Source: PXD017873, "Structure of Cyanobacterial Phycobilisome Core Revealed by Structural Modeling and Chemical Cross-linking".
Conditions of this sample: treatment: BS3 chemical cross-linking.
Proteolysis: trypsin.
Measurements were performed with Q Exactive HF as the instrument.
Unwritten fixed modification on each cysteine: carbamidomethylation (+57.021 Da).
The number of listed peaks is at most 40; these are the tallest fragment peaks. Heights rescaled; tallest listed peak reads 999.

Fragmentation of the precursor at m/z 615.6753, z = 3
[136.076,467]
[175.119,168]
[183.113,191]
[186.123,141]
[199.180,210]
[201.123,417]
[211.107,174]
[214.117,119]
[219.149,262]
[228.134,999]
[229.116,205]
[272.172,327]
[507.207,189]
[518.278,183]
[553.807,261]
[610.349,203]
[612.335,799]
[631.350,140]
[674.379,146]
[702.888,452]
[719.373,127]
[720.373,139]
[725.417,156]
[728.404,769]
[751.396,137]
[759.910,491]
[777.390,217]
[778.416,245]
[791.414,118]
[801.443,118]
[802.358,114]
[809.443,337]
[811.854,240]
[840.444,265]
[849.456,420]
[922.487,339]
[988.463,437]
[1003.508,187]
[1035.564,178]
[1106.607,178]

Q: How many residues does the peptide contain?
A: It has 20 residues.

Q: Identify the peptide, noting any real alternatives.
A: LNVNGGAIALGHPIGASGAR [99%]

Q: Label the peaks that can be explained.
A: 175.12 = y_1; 186.12 = int NV-CO; 211.11 = b_2-NH3; 214.12 = int NV; 228.13 = b_2; 553.81 = y_12++; 610.35 = y_13++; 631.35 = y_7; 674.38 = y_15++; 702.89 = y_16++; 728.40 = y_8; 751.40 = y_17-NH3++; 759.91 = y_17++; 809.44 = y_18++; 922.49 = y_10; 1035.56 = y_11; 1106.61 = y_12

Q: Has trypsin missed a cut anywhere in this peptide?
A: No missed sites.